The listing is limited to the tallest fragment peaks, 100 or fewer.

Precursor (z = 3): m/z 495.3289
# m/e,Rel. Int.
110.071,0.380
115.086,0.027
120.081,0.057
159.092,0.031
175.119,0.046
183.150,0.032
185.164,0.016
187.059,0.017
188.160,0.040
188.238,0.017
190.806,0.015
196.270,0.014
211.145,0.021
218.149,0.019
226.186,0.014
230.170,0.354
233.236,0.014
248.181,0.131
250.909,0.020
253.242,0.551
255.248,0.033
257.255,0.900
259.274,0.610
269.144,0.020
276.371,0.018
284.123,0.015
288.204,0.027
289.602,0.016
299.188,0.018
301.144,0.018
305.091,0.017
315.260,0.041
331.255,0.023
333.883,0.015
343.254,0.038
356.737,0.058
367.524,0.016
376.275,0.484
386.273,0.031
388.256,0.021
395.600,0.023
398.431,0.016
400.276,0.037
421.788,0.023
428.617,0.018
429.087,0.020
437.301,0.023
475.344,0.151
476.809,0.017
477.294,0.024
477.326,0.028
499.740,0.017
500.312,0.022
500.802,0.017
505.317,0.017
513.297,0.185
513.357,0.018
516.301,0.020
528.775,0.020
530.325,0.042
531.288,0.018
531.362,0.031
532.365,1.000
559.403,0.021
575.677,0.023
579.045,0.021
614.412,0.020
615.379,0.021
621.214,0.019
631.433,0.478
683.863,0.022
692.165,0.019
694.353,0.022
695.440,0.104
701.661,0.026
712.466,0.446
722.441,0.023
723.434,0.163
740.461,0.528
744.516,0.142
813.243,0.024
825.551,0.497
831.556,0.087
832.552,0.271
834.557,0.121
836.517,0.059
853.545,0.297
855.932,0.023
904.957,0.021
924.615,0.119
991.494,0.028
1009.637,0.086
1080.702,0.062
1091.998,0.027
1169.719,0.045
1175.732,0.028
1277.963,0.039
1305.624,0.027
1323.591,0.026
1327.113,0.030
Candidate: (+229.16)-RGSPLLVGVK(+229.16)
ID confidence: very high
Elemental formula: C62[13C]8H124N16[15N]2O16; Theoretical neutral mass: 1482.9652 Da; Matched intensity: 50%; Cleavages seen: 7 of 9; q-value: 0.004; Protein: glutamine--fructose-6-phosphate transaminase (isomerizing) (MGAL_10B021185, A0A8B6EZL0); Residues: 35-44; Organism: Mytilus galloprovincialis; Neutral mass: 1482.965 Da; Order taken from the database: G2-S3, P4-L5
Labelled peaks: 532.37 y3, 740.46 b5, 825.55 a6, 376.28 y1, 631.43 y4, 712.47 a5, 230.17 tag ion, 853.55 b6, 513.30 b3-NH3, 723.43 b5-NH3, 475.34 y2, 744.52 y5, 1009.64 b8, 1080.70 y9-H2O, 836.52 b6-NH3, 530.33 b3, 386.27 b1, 614.41 y4-NH3, 476.81 b7^2+, 505.32 b8^2+

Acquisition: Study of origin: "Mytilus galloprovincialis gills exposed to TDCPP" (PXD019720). The analysed material came from Mytilus galloprovincialis. Sample details: run type: fraction series; material: gills; mixed conditions: control, solvent control (acetone) and TDCPP 10 µg/L at 7 and 28 days; extract: high pH reversed-phase peptide fraction; fraction: fraction 8. The peptides result from digestion with trypsin. Spectra from LTQ Orbitrap Elite.